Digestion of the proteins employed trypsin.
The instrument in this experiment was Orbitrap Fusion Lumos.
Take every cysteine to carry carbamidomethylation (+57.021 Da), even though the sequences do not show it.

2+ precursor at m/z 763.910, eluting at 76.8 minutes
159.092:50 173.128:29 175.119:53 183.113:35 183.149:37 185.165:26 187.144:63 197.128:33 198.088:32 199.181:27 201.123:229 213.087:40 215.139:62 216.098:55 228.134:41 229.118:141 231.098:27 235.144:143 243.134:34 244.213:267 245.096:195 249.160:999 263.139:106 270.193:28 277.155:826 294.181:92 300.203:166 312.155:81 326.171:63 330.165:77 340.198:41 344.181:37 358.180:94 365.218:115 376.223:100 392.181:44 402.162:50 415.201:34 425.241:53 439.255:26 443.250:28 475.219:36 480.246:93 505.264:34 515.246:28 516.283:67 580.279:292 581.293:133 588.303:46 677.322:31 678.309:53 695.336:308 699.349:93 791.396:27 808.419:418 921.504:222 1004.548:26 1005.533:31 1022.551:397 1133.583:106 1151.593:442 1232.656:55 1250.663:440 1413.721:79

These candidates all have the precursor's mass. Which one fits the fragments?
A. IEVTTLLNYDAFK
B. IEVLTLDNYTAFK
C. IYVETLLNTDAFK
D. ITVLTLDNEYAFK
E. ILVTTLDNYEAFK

IYVETLLNTDAFK, option C. Per candidate, the matched b and y ions number 6 for A, 4 for B, 14 for C, 4 for D and 3 for E.

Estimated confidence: secure
What each peak is: int TL-CO (187.144); int TL-H2O (197.128); int NT-H2O (198.088); int VE-CO (201.123); int ET-H2O (213.087); int TL (215.139); int NT (216.098); int LN (228.134); int VE (229.118); int ET (231.098); int YV-CO (235.144); a2 (249.160); int YV (263.139); b2 (277.155); y2 (294.181); int VET-H2O (312.155); int ETL-H2O (326.171); int VET (330.165); int ETL (344.181); y3 (365.218); b3 (376.223); int YVE (392.181); int NTDA (402.162); int VETL (443.250); y4 (480.246); b4 (505.264); y5 (581.293); b5-H2O (588.303); y6-H2O (677.322); y6-NH3 (678.309); y6 (695.336); y7-NH3 (791.396); y7 (808.419); y8 (921.504); y9-H2O (1004.548); y9-NH3 (1005.533); y9 (1022.551); y10-H2O (1133.583); y10 (1151.593); y11-H2O (1232.656); y11 (1250.663); y12 (1413.721)